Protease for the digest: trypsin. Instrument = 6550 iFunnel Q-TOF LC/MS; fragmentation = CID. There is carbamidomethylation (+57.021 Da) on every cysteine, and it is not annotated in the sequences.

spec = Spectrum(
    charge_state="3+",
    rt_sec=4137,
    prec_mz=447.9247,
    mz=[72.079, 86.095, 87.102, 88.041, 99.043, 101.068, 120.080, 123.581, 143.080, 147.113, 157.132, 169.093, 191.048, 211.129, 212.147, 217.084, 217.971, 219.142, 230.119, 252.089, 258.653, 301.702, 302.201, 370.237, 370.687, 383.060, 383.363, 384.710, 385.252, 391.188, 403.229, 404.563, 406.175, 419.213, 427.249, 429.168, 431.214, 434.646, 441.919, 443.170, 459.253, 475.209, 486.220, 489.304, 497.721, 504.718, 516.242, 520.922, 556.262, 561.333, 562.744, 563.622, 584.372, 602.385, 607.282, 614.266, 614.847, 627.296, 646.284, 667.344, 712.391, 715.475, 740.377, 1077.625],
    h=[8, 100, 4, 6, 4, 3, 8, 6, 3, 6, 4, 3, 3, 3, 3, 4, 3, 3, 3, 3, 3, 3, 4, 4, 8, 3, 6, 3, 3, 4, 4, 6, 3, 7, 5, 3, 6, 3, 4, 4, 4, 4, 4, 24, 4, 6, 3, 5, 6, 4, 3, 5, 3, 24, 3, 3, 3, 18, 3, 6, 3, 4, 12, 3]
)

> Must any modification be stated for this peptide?
No.

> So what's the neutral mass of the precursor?
Neutral mass: 1340.752 Da; formula: (m/z − 1.00728) × 3.

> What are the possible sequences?
  LPTDEALLTQIK (0.99)

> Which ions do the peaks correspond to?
ion	m/z
imm(L/I)	86.095
y1	147.113
internal-TD	217.084
y5(2+)	301.702
y7-NH3(2+)	385.252
p-H2O(3+)	441.919
y4	489.304
b5	556.262
y5-H2O	584.372
y5	602.385
y11(2+)	614.847
b6	627.296
a7	712.391
y6	715.475
b7	740.377